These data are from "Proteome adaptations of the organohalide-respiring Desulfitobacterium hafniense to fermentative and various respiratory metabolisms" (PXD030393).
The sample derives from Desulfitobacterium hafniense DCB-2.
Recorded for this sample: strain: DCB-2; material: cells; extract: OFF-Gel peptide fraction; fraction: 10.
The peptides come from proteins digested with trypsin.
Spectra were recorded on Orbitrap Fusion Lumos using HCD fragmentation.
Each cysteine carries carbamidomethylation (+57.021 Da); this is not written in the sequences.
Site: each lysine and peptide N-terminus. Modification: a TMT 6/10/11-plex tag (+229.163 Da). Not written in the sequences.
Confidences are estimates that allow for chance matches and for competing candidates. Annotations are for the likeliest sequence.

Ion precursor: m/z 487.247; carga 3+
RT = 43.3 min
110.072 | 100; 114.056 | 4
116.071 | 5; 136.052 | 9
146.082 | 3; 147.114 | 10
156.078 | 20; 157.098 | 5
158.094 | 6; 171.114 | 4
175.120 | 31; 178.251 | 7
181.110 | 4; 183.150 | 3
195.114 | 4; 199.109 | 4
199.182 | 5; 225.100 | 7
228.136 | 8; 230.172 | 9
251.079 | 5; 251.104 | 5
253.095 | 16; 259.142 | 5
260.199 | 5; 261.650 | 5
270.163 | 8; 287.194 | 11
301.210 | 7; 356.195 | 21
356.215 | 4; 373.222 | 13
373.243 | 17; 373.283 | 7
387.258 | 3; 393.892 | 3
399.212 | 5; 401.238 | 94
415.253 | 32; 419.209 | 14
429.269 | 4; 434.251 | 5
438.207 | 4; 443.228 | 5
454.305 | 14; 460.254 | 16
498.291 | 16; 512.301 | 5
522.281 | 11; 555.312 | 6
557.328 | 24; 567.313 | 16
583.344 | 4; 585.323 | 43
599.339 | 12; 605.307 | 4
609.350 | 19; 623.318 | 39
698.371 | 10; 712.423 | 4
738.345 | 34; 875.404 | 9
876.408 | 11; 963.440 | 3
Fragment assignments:
175.120 → y1+
373.222 → y3+
460.254 → y4+
623.318 → y5+
738.345 → y6+
875.404 → y7+
438.207 → y7++
287.194 → b1+
401.238 → b2+
498.291 → b3+
585.323 → b4+
419.209 → b6++
158.094 → y1-NH3+
259.142 → y2-NH3+
356.195 → y3-NH3+
443.228 → y4-NH3+
605.307 → y5-H2O+
567.313 → b4-H2O+
373.243 → a2+
557.328 → a4+
171.114 → internal-PT-CO
199.109 → internal-PT
225.100 → internal-SH
251.104 → internal-YS
253.095 → internal-HD
110.072 → imm H
230.172 → tag ion
Leading candidate: GNPSHDYSPTR - 99%
Elemental formula: C59[13C]4H95N18[15N]O21
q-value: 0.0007
Measured neutral mass: 1458.719 Da
Order not fixed by the main ion series: P9-T10